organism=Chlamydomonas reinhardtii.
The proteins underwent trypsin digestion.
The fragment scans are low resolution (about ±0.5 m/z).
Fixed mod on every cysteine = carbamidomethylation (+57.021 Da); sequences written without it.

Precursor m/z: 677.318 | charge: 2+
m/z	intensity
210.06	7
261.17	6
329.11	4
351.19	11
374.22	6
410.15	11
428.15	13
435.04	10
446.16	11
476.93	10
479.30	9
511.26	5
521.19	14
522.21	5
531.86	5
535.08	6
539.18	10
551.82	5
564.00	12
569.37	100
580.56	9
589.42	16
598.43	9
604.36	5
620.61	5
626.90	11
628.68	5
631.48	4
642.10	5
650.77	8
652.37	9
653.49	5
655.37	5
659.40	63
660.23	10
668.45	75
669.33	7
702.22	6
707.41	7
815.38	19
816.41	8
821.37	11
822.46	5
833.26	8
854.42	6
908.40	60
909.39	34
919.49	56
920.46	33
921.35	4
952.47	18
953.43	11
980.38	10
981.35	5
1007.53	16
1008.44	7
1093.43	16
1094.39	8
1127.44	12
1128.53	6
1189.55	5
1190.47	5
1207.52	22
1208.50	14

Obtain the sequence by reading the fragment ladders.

The precursor's neutral mass is 1352.621 Da, given m/z 677.318 and charge 2+.

y ions: C-terminus first, starting mass water plus a proton (19.018):
y2 261.17: +242.15 = possibly E + L/I, or K/Q + N
y3 374.22: +113.05 = L/I
y5 652.37: +278.15 = possibly D + Y, or F + M, or M + M(+15.99)
y6 815.38: +163.01 = Y
y7 952.47: +137.09 = H
Remaining mass between the last y ion and MH+: 401.16 = residues not identified by this step

b-ion ladder, read starting at the N-terminus, from a single proton (1.007):
b ion 539.18: +538.17 = residues not identified by this step
b ion 702.22: +163.04 = Y
b ion 833.26: +131.04 = M
b ion 980.38: +147.12 = F
b ion 1093.43: +113.05 = L/I
b ion 1207.52: +114.09 = N
Subtracting water and the last b ion from MH+: 128.10 = K/Q

Result: [gap 401.16]HYMFLN(K/Q), incomplete where a mass is shown. Each L may be isoleucine.

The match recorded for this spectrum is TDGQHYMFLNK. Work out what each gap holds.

Gap 401.16 -> TDGQ (401.155)
The whole peptide comes to 1352.618 Da, against 1352.621 measured.

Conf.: 99%
Peak identities: y2 261.17, y3 374.22, y5 652.37, y6 815.38, y7 952.47, y7++ 476.93, y9++ 569.37, y10++ 626.90, b5 539.18, b6 702.22, b7 833.26, b8 980.38, b9 1093.43, b10 1207.52, b10-H2O 1189.55, b10-NH3 1190.47, a5 511.26, y4 or b5-H2O 521.19, prec-H2O++ 668.45, y7 13C 953.43, b8 13C 981.35, b9 13C 1094.39, b10 13C 1208.50